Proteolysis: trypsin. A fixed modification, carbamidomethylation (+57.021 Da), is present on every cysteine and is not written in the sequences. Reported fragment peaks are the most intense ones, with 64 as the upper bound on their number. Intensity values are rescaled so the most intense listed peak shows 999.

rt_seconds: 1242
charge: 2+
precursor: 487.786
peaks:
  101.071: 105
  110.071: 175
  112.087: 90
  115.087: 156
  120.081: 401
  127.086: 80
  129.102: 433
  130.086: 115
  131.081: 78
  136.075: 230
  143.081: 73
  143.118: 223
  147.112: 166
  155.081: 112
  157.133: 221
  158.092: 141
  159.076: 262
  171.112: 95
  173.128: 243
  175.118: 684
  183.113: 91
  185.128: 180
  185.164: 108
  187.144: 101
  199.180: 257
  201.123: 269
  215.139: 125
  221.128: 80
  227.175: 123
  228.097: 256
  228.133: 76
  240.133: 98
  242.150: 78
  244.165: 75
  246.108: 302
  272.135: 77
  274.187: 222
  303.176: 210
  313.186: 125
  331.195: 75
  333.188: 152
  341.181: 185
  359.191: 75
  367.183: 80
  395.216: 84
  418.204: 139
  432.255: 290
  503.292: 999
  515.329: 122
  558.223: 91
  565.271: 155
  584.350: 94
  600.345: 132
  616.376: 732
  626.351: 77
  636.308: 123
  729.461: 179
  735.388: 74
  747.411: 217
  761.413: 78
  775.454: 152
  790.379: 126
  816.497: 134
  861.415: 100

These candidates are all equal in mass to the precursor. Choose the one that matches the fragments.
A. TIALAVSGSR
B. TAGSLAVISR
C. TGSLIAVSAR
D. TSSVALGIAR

The answer is C, TGSLIAVSAR. b and y ions with a match: 2 for A, 2 for B, 10 for C and 1 for D.

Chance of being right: 0.99
Peak annotations: 175.118 (y1), 333.188 (y3), 432.255 (y4), 503.292 (y5), 616.376 (y6), 729.461 (y7), 816.497 (y8), 159.076 (b2), 246.108 (b3), 359.191 (b4), 158.092 (y1-NH3), 228.097 (b3-H2O), 341.181 (b4-H2O), 131.081 (a2), 331.195 (a4), 112.087 (immonium R-NH3)